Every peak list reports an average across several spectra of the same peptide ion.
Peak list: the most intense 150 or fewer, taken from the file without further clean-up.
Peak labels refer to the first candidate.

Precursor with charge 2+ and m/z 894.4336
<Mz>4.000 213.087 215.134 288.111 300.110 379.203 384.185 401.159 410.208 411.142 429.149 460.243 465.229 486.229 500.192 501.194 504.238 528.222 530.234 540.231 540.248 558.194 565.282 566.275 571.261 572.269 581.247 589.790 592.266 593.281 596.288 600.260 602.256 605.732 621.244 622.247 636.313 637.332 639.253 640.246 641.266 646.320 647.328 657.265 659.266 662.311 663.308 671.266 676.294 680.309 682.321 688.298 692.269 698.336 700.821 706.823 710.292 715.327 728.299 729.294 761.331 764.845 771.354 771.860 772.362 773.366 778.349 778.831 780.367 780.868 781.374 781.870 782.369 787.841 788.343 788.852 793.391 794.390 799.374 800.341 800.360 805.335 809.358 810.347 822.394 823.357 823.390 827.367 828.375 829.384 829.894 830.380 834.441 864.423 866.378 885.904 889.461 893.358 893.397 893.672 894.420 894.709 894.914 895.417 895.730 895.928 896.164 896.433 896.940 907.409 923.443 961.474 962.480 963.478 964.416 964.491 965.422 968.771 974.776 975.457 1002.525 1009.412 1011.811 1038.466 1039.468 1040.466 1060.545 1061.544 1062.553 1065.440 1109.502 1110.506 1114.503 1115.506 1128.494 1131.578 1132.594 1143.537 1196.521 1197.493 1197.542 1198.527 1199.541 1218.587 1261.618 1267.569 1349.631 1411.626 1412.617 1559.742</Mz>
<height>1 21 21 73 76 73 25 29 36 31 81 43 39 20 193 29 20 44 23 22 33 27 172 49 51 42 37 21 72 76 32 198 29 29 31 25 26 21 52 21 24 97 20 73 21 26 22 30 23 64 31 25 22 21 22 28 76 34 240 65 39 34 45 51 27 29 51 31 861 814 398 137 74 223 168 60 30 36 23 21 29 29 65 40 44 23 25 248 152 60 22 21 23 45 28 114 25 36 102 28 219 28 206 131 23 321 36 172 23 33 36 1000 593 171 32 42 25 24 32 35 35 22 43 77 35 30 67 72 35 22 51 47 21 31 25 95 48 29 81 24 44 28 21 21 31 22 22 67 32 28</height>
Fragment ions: {"213.087": "internal-PD", "288.111": "internal-SEA", "300.110": "internal-PDS", "429.149": "internal-PDSE", "460.243": "y4", "500.192": "internal-PDSEA", "501.194": "internal-PDSEA+i", "528.222": "b5", "639.253": "b6-H2O", "640.246": "b6-H2O+i", "646.320": "y5", "647.328": "y5+i", "657.265": "b6", "688.298": "internal-PAFWDA", "710.292": "b7-H2O", "728.299": "b7", "729.294": "b7+i", "771.354": "y14-H2O²⁺", "771.860": "y14-NH3²⁺", "772.362": "y14-NH3²⁺+i", "780.367": "y14²⁺", "780.868": "y14²⁺+i", "781.374": "y14²⁺+2i", "781.870": "y14²⁺+3i", "793.391": "y6", "799.374": "a8", "809.358": "b8-H2O", "827.367": "b8", "828.375": "b8+i", "829.384": "b8+2i", "830.380": "b8+3i", "864.423": "y7", "885.904": "p-NH3²⁺", "894.420": "p²⁺", "894.914": "p²⁺+i", "895.417": "p²⁺+2i", "961.474": "y8", "962.480": "y8+i", "963.478": "y8+2i", "964.491": "y8+3i", "1060.545": "y9", "1061.544": "y9+i", "1062.553": "y9+2i", "1131.578": "y10", "1132.594": "y10+i"}
Likeliest peptide: EVPDSEAVPAFWDAVR (0.99)
PTMs: none; Molecular formula: C81H118N20O26; Matched intensity: 60%; Bonds covered: 9 of 15

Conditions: In terms of species, the sample is from Zea mays. Fragmentation technique: CID.